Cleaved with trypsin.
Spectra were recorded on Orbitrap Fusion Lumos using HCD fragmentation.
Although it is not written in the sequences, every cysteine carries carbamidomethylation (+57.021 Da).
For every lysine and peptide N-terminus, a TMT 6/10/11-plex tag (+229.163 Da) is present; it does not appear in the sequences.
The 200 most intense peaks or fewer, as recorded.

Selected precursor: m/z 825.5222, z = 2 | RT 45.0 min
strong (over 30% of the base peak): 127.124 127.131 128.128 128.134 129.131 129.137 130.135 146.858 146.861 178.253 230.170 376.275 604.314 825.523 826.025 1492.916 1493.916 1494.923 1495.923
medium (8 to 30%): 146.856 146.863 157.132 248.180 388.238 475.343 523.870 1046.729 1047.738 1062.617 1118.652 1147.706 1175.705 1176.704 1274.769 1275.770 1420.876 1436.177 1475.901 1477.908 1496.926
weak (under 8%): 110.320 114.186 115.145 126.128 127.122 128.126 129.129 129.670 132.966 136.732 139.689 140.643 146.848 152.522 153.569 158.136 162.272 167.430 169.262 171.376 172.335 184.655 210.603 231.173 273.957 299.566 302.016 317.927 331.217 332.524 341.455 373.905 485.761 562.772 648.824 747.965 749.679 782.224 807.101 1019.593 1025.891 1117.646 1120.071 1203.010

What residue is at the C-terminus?
Residue: lysine (K).

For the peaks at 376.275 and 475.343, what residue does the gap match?
That is a gap of 99.068, so it matches valine (V) (residue mass 99.068).

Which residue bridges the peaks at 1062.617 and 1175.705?
The spacing of 113.088 matches leucine or isoleucine (L/I), whose residue mass is 113.084.

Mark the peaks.
tag reporter 128.134
parent^2 825.523
parent^2 M+1 826.025
tag reporter 129.137
tag reporter 129.131
tag reporter 127.124
tag reporter 127.131
tag reporter 128.128
tag ion 230.170
b4 604.314
tag reporter 130.135
y1 376.275
b7 1175.705
y5 1046.729
y5^2 523.870
b6 1062.617
b8 1274.769
a7 1147.706
y2 475.343
b7 M+1 1176.704
b8 M+1 1275.770
b2 388.238
y5 M+1 1047.738
b1 331.217
tag ion M+1 231.173
tag reporter 127.122
tag reporter 129.129
tag reporter 128.126
tag reporter 126.128

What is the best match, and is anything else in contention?
TGTDKTLVK
ID confidence: very strong
Lower-ranked matches: none close